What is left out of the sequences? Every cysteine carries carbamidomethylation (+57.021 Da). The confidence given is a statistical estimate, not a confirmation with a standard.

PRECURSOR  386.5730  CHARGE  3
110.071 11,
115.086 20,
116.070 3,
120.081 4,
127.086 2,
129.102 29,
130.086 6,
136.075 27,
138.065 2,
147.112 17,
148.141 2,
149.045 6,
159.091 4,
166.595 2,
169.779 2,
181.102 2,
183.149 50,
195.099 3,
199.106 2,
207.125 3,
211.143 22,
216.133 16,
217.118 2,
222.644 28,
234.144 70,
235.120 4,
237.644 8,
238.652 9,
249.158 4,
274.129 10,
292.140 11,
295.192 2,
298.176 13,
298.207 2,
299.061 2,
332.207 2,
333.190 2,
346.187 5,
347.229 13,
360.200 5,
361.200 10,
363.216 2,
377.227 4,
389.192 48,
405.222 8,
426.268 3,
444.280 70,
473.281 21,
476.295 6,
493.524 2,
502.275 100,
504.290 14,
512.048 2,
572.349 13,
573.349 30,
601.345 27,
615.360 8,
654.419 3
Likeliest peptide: GPHIVPLPISK (confidence 99%)
Chemical formula: C55H92N14O13 | Theoretical neutral mass: 1156.6968 Da | Mass error: +0.3 ppm | Intensity explained: 49% | Bonds covered: 8 of 10 | From protein: Mitochondrial 37S ribosomal protein (DASC09_002910, A0AAV5QE86) | Position in protein: 15-25
Annotation: 110.071 imm H; 127.086 a2; 129.102 y1-H2O; 130.086 y1-NH3; 147.112 y1; 216.133 y2-H2O; 217.118 y2-NH3; 222.644 y4++; 234.144 y2; 274.129 b3-H2O; 292.140 b3; 298.176 PIS internal; 347.229 y3; 377.227 a4; 405.222 b4; 426.268 y4-H2O; 444.280 y4; 476.295 a5; 504.290 b5; 573.349 a6; 601.345 b6; 654.419 y6

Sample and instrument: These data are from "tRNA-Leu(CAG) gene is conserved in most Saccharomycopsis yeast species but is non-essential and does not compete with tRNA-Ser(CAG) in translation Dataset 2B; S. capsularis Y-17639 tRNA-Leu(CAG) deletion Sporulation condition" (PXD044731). The sample was taken from Saccharomycopsis capsularis. Sample conditions: strain: NRRL Y-17639; genotype: tRNA-Leu(CAG) deletion; material: cells; treatment: sporulation condition; medium: YM agar; time: 24 days at 25 °C. Proteolysis was carried out with trypsin. The instrument was Q Exactive. Note that fragments of known charge are reported as if singly charged.